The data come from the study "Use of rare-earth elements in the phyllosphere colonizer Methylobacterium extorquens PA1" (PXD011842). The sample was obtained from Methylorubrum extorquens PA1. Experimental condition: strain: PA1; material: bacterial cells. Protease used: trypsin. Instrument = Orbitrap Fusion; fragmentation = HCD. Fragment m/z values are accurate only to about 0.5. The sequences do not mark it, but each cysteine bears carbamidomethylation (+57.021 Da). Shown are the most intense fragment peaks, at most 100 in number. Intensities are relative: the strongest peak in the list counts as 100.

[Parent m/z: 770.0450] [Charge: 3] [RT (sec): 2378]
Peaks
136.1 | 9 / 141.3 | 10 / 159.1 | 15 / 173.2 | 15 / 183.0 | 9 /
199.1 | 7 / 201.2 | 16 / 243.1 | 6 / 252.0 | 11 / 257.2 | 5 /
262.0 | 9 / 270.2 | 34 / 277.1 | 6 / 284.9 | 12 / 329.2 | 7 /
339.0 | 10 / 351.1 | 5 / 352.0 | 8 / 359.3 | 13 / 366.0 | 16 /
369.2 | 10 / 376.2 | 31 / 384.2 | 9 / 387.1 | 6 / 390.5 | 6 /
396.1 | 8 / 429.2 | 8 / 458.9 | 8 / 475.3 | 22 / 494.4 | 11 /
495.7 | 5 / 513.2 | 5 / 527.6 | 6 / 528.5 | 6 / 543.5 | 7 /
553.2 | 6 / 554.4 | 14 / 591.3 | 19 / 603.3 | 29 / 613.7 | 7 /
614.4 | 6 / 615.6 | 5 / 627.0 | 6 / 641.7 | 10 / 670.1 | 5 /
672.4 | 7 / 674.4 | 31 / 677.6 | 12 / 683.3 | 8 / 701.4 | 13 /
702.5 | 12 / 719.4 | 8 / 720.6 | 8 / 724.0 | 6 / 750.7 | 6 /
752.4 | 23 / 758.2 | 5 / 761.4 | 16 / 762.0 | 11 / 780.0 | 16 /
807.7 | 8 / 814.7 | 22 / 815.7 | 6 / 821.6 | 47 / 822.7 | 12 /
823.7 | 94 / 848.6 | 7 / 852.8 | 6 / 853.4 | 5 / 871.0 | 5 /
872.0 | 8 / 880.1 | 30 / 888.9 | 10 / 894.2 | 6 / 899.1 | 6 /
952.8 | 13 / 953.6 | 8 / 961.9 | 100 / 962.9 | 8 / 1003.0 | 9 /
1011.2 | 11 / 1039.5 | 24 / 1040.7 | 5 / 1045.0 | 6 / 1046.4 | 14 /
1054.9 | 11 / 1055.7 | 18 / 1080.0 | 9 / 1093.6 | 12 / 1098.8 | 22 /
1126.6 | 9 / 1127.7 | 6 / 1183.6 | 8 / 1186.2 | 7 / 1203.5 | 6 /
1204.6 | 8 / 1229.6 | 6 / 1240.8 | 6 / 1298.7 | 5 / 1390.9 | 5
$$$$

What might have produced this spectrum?
LSSVYLSNTNHEEDQPPHLK, probability 99%

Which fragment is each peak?
136.1 → Y immonium
173.2 → a(2)
183.0 → b(2)-H2O
199.1 → y(3)²⁺
201.2 → b(2)
243.1 → y(2)-NH3
270.2 → b(3)-H2O
359.3 → a(4)
369.2 → b(4)-H2O
387.1 → b(4)
494.4 → y(4)
591.3 → y(5)
615.6 → y(10)²⁺
672.4 → y(11)²⁺
674.4 → y(17)³⁺
701.4 → y(6)-H2O
719.4 → y(6)
780.0 → y(13)²⁺
823.7 → y(14)²⁺
880.1 → y(15)²⁺
961.9 → y(16)²⁺
1011.2 → y(17)²⁺
1054.9 → y(18)²⁺
1229.6 → y(10)

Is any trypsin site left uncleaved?
No, none.

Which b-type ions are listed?
b2 and b4.